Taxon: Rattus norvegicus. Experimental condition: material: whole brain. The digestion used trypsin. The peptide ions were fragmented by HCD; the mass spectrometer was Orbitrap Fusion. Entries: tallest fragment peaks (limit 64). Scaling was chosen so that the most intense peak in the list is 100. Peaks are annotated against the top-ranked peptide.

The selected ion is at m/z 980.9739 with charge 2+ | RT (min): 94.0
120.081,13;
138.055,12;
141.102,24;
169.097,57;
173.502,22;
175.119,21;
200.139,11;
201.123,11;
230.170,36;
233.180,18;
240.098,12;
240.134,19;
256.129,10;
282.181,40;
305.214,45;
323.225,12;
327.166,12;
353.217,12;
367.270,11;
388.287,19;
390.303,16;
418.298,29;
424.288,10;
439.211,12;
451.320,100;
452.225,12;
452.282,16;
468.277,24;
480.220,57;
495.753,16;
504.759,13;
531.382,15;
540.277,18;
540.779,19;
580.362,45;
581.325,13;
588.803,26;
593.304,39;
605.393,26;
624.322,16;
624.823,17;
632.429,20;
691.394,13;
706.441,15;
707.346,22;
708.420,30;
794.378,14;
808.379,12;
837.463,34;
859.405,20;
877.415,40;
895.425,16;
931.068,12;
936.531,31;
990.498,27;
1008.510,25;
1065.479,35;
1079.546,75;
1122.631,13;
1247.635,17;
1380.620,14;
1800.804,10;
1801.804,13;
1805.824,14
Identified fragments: 305.214 (tag ion), 1065.479 (y9), 175.119 (y1), 452.282 (b1), 1380.620 (y12), 581.325 (b2), 120.081 (immonium F), 808.379 (y7), 424.288 (a1)
Candidate sequences:
* [+304.2071]-FESLDQEMNSLMGR	probable, 90%
Modifications: a TMTpro tag on the N-terminus
Elemental formula: C76[13C]7H134N20[15N]2O28S2
Calculated mass: 1959.9355 Da
Precursor error: -1.1 ppm
Cleavages seen: 5 of 13
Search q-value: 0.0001